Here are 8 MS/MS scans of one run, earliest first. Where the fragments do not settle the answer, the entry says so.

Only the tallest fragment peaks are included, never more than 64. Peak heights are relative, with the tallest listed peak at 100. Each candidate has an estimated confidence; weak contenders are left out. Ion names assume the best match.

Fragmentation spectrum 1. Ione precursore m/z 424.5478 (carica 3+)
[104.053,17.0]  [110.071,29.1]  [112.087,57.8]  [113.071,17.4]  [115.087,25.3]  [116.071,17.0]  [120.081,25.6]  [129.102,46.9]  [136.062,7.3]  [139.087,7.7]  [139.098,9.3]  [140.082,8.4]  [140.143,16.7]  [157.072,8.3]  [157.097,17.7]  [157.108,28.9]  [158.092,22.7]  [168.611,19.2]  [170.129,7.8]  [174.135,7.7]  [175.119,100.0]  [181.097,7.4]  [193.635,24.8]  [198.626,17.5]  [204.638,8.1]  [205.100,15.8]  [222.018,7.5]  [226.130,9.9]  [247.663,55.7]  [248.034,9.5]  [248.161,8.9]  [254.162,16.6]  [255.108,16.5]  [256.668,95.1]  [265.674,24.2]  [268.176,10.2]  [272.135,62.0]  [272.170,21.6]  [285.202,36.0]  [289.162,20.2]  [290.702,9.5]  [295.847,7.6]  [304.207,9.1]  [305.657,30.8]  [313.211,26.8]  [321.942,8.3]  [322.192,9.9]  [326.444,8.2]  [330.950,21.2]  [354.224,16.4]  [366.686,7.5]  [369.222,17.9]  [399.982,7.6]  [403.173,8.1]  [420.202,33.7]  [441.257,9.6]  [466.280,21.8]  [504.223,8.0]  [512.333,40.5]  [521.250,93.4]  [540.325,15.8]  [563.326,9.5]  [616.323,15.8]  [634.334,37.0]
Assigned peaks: 175.12: y1; 289.16: y2; 420.20: y3; 521.25: y4; 634.33: y5; 285.20: b2; 157.11: y1-H2O; 158.09: y1-NH3; 272.14: y2-NH3; 403.17: y3-NH3; 504.22: y4-NH3; 616.32: y5-H2O; 268.18: b2-NH3; 354.22: b3-H3PO4; 441.26: b4-H3PO4; 540.33: b5-H3PO4; 104.05: immonium M; 112.09: immonium R-NH3
Possible identities:
#1 RKS(+79.97)SVLTMNR, tentative
#2 RKSS(+79.97)VLTMNR, tentative
The doubt is over which residue is modified.
Protein's organism: Homo sapiens; Precursor neutral mass: 1270.622 Da

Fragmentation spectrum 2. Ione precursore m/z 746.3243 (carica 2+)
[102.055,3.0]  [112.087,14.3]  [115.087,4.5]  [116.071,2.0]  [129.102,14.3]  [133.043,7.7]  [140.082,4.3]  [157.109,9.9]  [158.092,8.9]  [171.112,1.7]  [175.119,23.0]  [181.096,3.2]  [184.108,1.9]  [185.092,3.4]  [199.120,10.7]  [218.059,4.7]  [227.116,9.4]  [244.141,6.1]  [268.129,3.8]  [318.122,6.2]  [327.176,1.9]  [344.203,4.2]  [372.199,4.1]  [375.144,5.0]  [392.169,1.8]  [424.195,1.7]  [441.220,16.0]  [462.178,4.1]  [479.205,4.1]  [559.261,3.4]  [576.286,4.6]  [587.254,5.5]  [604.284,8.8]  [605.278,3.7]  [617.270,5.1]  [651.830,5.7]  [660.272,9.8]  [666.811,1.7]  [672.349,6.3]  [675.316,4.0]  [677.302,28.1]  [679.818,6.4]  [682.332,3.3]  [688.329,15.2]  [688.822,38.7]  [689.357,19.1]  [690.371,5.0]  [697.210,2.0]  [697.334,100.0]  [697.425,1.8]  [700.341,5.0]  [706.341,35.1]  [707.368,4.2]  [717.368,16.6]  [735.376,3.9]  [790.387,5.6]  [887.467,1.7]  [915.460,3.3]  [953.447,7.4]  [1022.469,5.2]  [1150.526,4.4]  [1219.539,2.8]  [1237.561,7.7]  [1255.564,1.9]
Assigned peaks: 175.12: y1; 392.17: y3; 479.21: y4; 677.30: y6; 790.39: y7; 953.45: y8; 244.14: b2; 372.20: b3; 157.11: y1-H2O; 158.09: y1-NH3; 318.12: y2-NH3; 375.14: y3-NH3; 462.18: y4-NH3; 660.27: y6-NH3; 1022.47: y9-H3PO4; 1150.53: y10-H3PO4; 1237.56: y11-H3PO4; 227.12: b2-NH3; 441.22: b4-H3PO4; 604.28: b5-H3PO4; 717.37: b6-H3PO4; 915.46: b8-H3PO4; 1219.54: b11-H3PO4; 344.20: a3; 697.33: precursor-H3PO4 2+; 218.06: int GC(+57.02); 112.09: immonium R-NH3; 133.04: immonium C(cam)
Possible identities:
#1 RSQS(+79.97)YIPTSGC(+57.02)R, confident
Calculated mass: 1490.6337 Da; Protein's organism: Homo sapiens; Precursor neutral mass: 1490.634 Da; Order taken from the database: R1-S2, P7-T8, G10-C11

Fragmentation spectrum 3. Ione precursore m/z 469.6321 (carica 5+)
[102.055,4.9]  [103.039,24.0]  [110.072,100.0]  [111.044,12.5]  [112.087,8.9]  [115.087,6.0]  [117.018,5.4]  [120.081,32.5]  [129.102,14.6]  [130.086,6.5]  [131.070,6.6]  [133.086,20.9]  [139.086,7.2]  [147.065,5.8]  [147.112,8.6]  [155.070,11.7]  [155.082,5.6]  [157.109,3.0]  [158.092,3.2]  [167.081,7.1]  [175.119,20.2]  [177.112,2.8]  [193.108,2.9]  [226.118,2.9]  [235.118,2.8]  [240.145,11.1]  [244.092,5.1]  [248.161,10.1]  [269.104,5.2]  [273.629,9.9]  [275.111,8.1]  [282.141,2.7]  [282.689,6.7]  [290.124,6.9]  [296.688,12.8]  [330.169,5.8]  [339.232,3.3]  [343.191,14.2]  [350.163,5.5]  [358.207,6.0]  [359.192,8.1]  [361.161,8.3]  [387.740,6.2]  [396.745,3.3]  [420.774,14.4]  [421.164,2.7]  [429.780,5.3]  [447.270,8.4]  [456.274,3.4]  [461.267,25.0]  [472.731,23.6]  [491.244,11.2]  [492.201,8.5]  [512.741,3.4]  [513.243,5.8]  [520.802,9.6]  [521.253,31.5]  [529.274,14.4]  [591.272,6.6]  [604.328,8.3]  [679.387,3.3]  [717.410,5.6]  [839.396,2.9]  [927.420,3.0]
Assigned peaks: 175.12: y1; 529.27: y4; 343.19: y5 2+; 472.73: y8 2+; 521.25: y9 2+; 157.11: b2 2+; 158.09: y1-NH3; 927.42: y8-NH3; 512.74: y9-NH3 2+; 240.15: b4-H3PO4 2+; 296.69: b5-H3PO4 2+; 396.75: b7-H3PO4 2+; 461.27: b8-H3PO4 2+; 155.08: int PG; 226.12: int PQ; 235.12: int HP; 330.17: int LSE; 513.24: int PGSDR; 102.06: immonium E; 110.07: immonium H; 112.09: immonium R-NH3; 120.08: immonium F
Possible identities:
#1 RRPS(+79.97)LLSEFHPGSDRPQER, fairly confident
Calculated mass: 2343.1233 Da; Protein's organism: Homo sapiens; Precursor neutral mass: 2343.124 Da; Order taken from the database: P3-H10, G12-D14, P16-E18

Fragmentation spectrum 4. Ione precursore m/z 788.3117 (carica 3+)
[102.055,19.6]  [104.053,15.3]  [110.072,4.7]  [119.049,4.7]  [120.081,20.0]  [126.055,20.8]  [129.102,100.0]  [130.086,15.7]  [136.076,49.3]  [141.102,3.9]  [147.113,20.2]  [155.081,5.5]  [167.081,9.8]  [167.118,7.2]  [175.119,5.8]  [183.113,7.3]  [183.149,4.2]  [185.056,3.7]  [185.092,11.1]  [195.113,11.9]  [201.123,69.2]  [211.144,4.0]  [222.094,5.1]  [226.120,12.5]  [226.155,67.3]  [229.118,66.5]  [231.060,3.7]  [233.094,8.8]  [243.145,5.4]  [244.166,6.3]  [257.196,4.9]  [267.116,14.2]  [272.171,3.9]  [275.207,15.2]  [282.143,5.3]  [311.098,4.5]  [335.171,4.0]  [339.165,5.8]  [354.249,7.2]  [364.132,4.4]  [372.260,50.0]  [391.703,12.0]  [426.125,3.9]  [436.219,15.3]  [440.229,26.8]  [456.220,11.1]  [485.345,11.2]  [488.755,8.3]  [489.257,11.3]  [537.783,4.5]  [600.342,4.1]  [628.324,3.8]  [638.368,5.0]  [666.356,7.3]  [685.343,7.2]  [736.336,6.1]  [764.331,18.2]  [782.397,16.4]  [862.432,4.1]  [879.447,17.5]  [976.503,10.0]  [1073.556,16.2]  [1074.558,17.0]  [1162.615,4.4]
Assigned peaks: 147.11: y1; 275.21: y2; 372.26: y3; 485.35: y4; 229.12: b2; 129.10: y1-H2O; 130.09: y1-NH3; 257.20: y2-H2O; 354.25: y3-H2O; 201.12: a2; 102.06: immonium E; 104.05: immonium M; 120.08: immonium F; 136.08: immonium Y
Possible identities:
#1 VEMYS(+79.97)GS(+79.97)DDDDDFNKLPKK, tentative
#2 VEMY(+79.97)S(+79.97)GSDDDDDFNKLPKK, doubtful
#3 VEMY(+79.97)SGS(+79.97)DDDDDFNKLPKK, doubtful
The doubt is over which residue is modified.
Protein's organism: Homo sapiens; Precursor neutral mass: 2361.913 Da

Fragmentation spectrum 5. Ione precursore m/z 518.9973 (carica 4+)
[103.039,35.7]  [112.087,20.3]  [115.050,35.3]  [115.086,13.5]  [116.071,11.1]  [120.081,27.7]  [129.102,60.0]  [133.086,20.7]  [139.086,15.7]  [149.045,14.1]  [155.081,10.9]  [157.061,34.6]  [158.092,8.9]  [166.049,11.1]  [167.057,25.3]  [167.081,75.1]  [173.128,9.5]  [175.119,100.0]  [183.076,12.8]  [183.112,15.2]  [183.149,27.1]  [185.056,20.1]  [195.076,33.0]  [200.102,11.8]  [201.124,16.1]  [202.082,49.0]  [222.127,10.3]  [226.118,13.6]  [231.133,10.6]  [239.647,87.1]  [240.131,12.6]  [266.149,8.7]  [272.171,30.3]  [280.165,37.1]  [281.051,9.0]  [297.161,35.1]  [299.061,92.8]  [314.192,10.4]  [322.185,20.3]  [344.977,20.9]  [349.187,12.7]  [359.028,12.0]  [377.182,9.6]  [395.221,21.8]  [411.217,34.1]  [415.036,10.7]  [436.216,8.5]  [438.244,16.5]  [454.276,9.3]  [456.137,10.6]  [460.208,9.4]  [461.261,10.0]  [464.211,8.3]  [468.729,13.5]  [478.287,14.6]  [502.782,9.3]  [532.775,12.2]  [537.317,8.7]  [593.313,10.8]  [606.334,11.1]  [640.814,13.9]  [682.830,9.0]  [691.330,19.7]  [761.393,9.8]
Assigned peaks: 175.12: y1; 478.29: y3; 239.65: y3 2+; 593.31: y4; 297.16: y4 2+; 411.22: y6 2+; 468.73: y7 2+; 532.78: y8 2+; 640.81: y10 2+; 691.33: y11 2+; 202.08: b2; 158.09: y1-NH3; 314.19: y2-NH3; 461.26: y3-NH3; 231.13: y3-NH3 2+; 682.83: y11-NH3 2+; 185.06: b2-NH3; 112.09: immonium R-NH3; 120.08: immonium F
Possible identities:
#1 SNIS(+79.97)PLTSEKDLDDFRR, confident
Calculated mass: 2071.9576 Da; Protein's organism: Homo sapiens; Precursor neutral mass: 2071.960 Da; Order taken from the database: S1-N2, I3-L6, S8-E9, L12-D13, F15-R16

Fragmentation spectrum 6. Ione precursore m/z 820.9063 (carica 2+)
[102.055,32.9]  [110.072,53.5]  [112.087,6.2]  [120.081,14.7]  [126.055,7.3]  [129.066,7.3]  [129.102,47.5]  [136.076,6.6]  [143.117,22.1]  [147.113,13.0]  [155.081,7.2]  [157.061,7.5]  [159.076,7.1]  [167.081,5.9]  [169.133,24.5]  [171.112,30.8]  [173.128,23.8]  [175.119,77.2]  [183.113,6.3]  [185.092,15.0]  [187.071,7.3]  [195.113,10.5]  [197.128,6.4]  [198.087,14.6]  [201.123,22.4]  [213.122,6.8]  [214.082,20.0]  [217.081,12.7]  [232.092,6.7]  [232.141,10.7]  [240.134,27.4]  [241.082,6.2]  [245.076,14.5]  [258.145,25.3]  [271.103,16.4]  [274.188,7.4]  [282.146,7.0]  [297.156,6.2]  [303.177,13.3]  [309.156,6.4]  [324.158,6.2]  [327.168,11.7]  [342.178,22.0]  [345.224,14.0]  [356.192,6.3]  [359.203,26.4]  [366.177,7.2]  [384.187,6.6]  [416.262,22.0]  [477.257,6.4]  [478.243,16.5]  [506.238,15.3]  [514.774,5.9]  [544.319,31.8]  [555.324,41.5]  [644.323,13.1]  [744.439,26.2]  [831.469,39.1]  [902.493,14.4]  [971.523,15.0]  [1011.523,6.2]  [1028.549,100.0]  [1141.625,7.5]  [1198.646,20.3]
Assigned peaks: 175.12: y1; 274.19: y2; 345.22: y3; 416.26: y4; 544.32: y5; 744.44: y7; 831.47: y8; 171.11: b2; 258.15: b3; 971.52: y10-H3PO4; 1028.55: y11-H3PO4; 514.77: y11-H3PO4 2+; 1141.63: y12-H3PO4; 1198.65: y13-H3PO4; 240.13: b3-H2O; 327.17: b4-H2O; 384.19: b5-H2O; 143.12: a2; 159.08: int AS; 173.13: int SI-CO; 183.11: int SI-H2O; 201.12: int SI; 214.08: int GSS-H2O; 232.09: int GSS; 112.09: immonium R-NH3
Possible identities:
#1 LGSSGLGS(+79.97)ASSIQAAVR, confident
Calculated mass: 1639.7931 Da; Protein's organism: Homo sapiens; Precursor neutral mass: 1639.798 Da; Order taken from the database: L1-G2, S4-A9, S11-I12

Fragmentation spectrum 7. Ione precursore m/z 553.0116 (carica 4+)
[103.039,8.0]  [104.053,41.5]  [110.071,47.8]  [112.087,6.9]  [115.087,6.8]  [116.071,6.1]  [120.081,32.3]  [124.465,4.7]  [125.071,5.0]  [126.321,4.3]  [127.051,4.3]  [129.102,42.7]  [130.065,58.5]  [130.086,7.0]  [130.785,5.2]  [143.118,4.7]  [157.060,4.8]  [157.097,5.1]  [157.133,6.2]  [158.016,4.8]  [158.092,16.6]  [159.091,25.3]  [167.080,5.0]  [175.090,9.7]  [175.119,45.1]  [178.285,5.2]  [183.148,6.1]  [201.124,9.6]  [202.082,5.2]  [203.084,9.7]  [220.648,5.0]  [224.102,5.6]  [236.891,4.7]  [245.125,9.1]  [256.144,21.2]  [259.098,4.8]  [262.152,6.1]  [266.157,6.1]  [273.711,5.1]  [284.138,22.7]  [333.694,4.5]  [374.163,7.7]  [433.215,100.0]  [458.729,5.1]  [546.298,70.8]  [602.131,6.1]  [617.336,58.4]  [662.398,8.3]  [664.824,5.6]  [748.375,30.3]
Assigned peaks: 175.12: y1; 262.15: y2; 433.22: y4; 546.30: y5; 617.34: y6; 748.38: y7; 158.09: y1-NH3; 245.13: y2-NH3; 125.07: b2-NH3 2+; 175.09: int MA-CO; 201.12: int SL; 202.08: int NS; 203.08: int MA; 256.14: int PW-CO; 284.14: int PW; 104.05: immonium M; 110.07: immonium H; 112.09: immonium R-NH3; 159.09: immonium W
Possible identities:
#1 HKSSLNSS(+79.97)PWSGLMALGNSR, doubtful
#2 HKS(+79.97)SLNSSPWSGLMALGNSR, doubtful
#3 HKSS(+79.97)LNSSPWSGLMALGNSR, doubtful
#4 HKSSLNS(+79.97)SPWSGLMALGNSR, doubtful
The doubt is over which residue is modified.
Protein's organism: Homo sapiens; Precursor neutral mass: 2208.017 Da

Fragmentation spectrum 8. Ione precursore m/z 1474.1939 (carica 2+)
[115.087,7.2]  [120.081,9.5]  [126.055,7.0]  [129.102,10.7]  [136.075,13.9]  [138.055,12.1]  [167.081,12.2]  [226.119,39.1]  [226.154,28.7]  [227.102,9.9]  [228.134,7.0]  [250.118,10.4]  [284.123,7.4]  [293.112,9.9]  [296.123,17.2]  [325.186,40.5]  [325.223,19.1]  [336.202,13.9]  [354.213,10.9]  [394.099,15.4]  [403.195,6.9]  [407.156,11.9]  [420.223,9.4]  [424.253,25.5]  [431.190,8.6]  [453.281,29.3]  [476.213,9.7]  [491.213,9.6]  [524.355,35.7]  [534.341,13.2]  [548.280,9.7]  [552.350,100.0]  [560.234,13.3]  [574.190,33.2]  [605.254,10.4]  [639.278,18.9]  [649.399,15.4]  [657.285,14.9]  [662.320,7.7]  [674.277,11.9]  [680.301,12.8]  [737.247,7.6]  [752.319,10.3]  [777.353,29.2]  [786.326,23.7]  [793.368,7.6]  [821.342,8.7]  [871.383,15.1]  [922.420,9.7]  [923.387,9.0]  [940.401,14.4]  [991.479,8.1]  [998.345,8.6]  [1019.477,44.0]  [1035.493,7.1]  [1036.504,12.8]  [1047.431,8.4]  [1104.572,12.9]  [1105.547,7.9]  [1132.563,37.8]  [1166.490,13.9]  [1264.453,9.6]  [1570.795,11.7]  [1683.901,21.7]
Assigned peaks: 871.38: y7; 1264.45: y10; 226.15: b2; 354.21: b3; 453.28: b4; 552.35: b5; 649.40: b6; 1570.80: b14; 1683.90: b15; 940.40: y8-H3PO4; 1166.49: y10-H3PO4; 336.20: b3-H2O; 534.34: b5-H2O; 524.36: a5; 325.19: int PQV; 394.10: int PES(+79.97); 407.16: int YEN; 420.22: int PPPQ; 424.25: int PQVV; 491.21: int PTYE; 548.28: int PPPQQ; 605.25: int PTYEN; 662.32: int PPPQQN; 680.30: int PPQQND; 752.32: int PTYENF; 120.08: immonium F; 136.08: immonium Y
Possible identities:
#1 KPQVVPPPQQNDLEIPES(+79.97)PTYENFT, fairly confident
Calculated mass: 2946.3688 Da; Protein's organism: Homo sapiens; Precursor neutral mass: 2946.373 Da; Order taken from the database: K1-P2, P7-E14, P16-S18, P19-T25

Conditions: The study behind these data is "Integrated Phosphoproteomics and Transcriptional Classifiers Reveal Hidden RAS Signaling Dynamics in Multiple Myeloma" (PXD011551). Taxon: Homo sapiens. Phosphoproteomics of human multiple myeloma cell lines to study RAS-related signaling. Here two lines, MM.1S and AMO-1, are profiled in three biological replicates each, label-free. Recorded for this sample: health: multiple myeloma; strain: MM.1S; extract: phosphopeptide enrichment (Fe3+-IMAC). Digestion of the proteins employed trypsin. The spectra come from Q Exactive Plus, and fragmentation was by HCD.